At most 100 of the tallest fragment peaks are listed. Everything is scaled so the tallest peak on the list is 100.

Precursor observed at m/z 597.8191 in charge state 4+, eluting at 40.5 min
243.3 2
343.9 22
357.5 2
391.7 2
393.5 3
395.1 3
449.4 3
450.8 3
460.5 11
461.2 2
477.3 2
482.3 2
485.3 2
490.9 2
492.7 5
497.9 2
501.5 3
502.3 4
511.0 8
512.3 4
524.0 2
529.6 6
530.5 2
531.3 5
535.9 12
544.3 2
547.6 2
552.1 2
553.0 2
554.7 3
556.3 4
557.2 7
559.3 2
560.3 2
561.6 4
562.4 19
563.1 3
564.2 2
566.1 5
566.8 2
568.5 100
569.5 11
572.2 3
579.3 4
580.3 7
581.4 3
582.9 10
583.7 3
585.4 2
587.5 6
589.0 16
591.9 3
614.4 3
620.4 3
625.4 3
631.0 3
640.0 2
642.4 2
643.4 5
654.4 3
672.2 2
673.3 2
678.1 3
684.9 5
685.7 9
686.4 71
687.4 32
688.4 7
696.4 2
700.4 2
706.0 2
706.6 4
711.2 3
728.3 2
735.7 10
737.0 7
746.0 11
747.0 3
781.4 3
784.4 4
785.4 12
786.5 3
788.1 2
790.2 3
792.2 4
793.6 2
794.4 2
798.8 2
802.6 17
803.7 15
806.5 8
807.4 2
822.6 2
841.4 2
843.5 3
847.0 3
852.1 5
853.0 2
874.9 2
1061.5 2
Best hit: EETAVIYITEQAAALVPEAIEK [high]
Formula: C107H174N24O37
Monoisotopic mass: 2387.2472 Da
Error: +0.1 ppm
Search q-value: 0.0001
Protein match: V-type ATP synthase subunit F (B2M23_17665, A0AAC9QXC4)
Taxon: Eubacterium limosum
Neutral mass: 2387.247 Da
Assigned peaks:
686.4  y6
343.9  y6++
785.4  y7
556.3  y11++
620.4  y12++
684.9  y13++
735.7  y14++
643.4  b6
806.5  b7
746.0  b14++
802.6  b15++
460.5  y4 or b8++
687.4  y6 isotope
786.5  y7 isotope
807.4  b7 isotope

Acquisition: The sample material stems from Eubacterium limosum. The sample: strain: ATCC 8486; genome: CP019962.1; material: cells; treatment: gamma-butyrobetaine as growth substrate; dose: 50 mM; medium: defined anaerobic low salt medium. The protease used was trypsin. Run on Orbitrap Fusion. Low-resolution MS/MS; allow 0.5 m/z on fragment masses.